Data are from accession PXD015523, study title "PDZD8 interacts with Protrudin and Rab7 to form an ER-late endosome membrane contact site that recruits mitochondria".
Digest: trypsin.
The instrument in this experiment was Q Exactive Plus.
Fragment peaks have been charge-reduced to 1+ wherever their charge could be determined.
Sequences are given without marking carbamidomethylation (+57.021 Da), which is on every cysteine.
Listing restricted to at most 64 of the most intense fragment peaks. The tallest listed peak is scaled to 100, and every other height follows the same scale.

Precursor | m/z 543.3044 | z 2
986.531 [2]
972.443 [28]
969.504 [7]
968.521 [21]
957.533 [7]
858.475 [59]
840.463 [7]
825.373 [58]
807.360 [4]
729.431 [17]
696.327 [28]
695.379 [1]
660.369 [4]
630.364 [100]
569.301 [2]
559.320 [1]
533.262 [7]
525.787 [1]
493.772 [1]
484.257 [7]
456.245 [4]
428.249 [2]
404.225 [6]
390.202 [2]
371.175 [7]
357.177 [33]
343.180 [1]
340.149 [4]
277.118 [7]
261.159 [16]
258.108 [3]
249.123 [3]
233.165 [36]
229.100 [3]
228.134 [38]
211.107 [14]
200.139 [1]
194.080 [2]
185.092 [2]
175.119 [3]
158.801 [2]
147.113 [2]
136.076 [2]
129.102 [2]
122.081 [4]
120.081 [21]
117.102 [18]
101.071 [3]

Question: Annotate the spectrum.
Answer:
* 147.113 = y1
* 261.159 = y2
* 630.364 = y5
* 729.431 = y6
* 858.475 = y7
* 957.533 = y8
* 228.134 = b2
* 357.177 = b3
* 456.245 = b4
* 129.102 = y1-H2O
* 840.463 = y7-H2O
* 211.107 = b2-NH3
* 340.149 = b3-NH3
* 404.225 = b7-H2O 2+
* 101.071 = a1
* 200.139 = a2
* 428.249 = a4

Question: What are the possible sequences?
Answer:
- QVEVNVRNK	very high